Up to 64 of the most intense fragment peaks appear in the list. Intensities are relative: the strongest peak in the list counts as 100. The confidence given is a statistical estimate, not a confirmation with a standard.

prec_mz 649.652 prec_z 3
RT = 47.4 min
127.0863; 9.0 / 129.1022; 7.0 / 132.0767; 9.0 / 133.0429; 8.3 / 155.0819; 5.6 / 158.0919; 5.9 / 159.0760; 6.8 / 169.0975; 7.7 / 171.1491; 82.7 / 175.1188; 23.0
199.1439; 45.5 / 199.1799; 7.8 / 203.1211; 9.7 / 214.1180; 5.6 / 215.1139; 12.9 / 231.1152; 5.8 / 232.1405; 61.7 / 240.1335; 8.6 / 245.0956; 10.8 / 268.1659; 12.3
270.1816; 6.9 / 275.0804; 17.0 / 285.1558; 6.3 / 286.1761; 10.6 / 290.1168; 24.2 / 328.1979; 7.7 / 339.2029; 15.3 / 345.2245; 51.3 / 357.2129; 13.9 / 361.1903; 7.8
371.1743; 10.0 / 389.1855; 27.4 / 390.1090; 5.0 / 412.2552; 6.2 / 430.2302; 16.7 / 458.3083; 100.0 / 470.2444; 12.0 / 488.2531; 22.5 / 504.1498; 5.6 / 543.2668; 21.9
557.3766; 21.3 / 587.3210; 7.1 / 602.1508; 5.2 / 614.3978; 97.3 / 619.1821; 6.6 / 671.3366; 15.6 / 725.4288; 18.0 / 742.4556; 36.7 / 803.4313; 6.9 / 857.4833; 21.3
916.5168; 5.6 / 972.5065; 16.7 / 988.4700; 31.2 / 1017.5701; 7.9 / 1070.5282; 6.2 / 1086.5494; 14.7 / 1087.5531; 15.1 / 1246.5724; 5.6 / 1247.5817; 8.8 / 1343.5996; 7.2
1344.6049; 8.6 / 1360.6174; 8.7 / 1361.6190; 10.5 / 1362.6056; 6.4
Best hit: VVSAMVNC[+57.0215]NDDQGVLLGR [firm, 99%]
PTMs: carbamidomethylation on C8
Molecular formula: C79H135N25O28S2
Calculated mass: 1945.9350 Da
Share of listed intensity explained: 80%
Bonds covered: 16 of 17
From protein: Protein-glutamine gamma-glutamyltransferase 2 (Tgm2, P21981)
Location: 223-240
Measured neutral mass: 1945.934 Da
Residues the ladder does not order: none
Peak labels:
y4	458.3083
y6	614.3978
a2	171.1491
y2	232.1405
y3	345.2245
b2	199.1439
y7	742.4556
int VSAM	389.1855
int SAM	290.1168
y1	175.1188
b5	488.2531
y5	557.3766
y8	857.4833
y7-NH3	725.4288
int NC[+57.0215]	275.0804
y9	972.5065
b4-H2O	339.2029
y10 isotope	1087.5531
y10	1086.5494
b4	357.2129
y2-NH3	215.1139
b3-H2O	268.1659
b5-H2O	470.2444
b3	286.1761
y12 isotope	1361.6190
int MV-CO	203.1211
y12	1360.6174
y12-NH3 isotope	1344.6049
imm(C(cam))	133.0429
y3-NH3	328.1979
y12-NH3	1343.5996
b6	587.3210
int GVL	270.1816
int SA	159.0760
int QGV	285.1558
y1-NH3	158.0919
int MV	231.1152
int NC[+57.0215]ND	504.1498
y11	1246.5724
int VN	214.1180
int C[+57.0215]ND	390.1090

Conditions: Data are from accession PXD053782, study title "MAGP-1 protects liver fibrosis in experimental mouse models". Organism(s): Mus musculus. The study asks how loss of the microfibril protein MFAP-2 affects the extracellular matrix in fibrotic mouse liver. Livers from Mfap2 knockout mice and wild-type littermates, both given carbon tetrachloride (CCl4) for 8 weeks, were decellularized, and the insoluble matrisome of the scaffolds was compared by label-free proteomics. Conditions of this sample: material: liver extracellular matrix scaffold; genotype: wild type (Mfap2+/+ littermate); treatment: carbon tetrachloride (CCl4) injection; time: 8 weeks of CCl4; extract: decellularized insoluble matrix, in-solution digest. Enzyme used for proteolysis: trypsin. Data were collected with HCD fragmentation on LTQ Orbitrap Elite.